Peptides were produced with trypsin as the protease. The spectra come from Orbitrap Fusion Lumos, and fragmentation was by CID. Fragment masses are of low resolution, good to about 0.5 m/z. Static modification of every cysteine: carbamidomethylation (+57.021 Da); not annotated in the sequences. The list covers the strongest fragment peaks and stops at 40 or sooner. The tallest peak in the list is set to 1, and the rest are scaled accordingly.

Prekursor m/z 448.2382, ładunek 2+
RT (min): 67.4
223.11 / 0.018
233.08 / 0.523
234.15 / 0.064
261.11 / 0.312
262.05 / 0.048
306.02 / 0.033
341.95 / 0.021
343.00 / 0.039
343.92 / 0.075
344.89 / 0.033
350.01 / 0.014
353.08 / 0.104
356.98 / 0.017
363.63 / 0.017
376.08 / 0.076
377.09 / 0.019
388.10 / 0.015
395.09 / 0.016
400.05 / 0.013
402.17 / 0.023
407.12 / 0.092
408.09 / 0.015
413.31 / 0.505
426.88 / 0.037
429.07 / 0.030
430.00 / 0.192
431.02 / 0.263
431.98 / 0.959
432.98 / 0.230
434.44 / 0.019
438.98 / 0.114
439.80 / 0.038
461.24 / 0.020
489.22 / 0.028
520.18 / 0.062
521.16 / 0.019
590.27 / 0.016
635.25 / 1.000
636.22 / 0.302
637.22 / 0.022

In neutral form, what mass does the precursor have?
The m/z less the proton mass (1.00728), all multiplied by 2, is 894.462 Da.

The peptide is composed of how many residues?
7 residues long.

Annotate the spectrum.
a2 (233.08), b2 (261.11), y2 (306.02), b3 (376.08), b3 iso1 (377.09), y3 (407.12), y3 iso1 (408.09), prec-H2O^2 (438.98), b4 (489.22), y4 (520.18), y4 iso1 (521.16), b5 (590.27), y5 (635.25), y5 iso1 (636.22)

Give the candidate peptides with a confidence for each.
FLDLTMR
Confidence in the match: probable, 85%